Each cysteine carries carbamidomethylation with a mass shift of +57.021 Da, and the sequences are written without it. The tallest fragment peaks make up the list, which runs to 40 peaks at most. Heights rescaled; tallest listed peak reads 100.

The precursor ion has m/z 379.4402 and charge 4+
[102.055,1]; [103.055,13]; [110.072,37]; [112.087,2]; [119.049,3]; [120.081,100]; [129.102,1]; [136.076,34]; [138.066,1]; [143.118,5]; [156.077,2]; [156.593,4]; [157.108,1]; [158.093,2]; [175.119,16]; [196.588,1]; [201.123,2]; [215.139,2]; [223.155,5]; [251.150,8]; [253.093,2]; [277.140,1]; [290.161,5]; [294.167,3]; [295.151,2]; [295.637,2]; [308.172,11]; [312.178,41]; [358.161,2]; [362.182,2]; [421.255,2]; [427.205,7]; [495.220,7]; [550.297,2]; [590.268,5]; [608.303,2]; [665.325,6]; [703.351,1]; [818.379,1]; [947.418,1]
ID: FGLHLEDLYDHR
Match probability: 99%
Close rivals: n/a
Mods: none; Molecular formula: C69H99N19O20; Intensity explained: 86%; Cleavages seen: 7 of 11; Stretches of unproven order: F1-L5
Marked peaks:
[102.055,1] <immonium E>; [103.055,13] <none>; [110.072,37] <immonium H>; [112.087,2] <immonium R-NH3>; [119.049,3] <none>; [120.081,100] <immonium F>; [129.102,1] <none>; [136.076,34] <immonium Y>; [138.066,1] <none>; [143.118,5] <none>; [156.077,2] <none>; [156.593,4] <y2^2>; [157.108,1] <y1-H2O>; [158.093,2] <y1-NH3>; [175.119,16] <y1>; [196.588,1] <none>; [201.123,2] <none>; [215.139,2] <none>; [223.155,5] <LH-CO internal>; [251.150,8] <LH internal>; [253.093,2] <DH internal>; [277.140,1] <none>; [290.161,5] <none>; [294.167,3] <y2-H2O>; [295.151,2] <y2-NH3>; [295.637,2] <y4^2>; [308.172,11] <GLH internal>; [312.178,41] <y2>; [358.161,2] <LED internal>; [362.182,2] <none>; [421.255,2] <GLHL internal>; [427.205,7] <y3>; [495.220,7] <HLED internal>; [550.297,2] <none>; [590.268,5] <y4>; [608.303,2] <none>; [665.325,6] <none>; [703.351,1] <y5>; [818.379,1] <y6>; [947.418,1] <y7>

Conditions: The sample material stems from Rattus norvegicus. Recorded for this sample: method: nanoLC-MS/MS, data-dependent acquisition, label-free. Enzymatic digestion was performed using trypsin.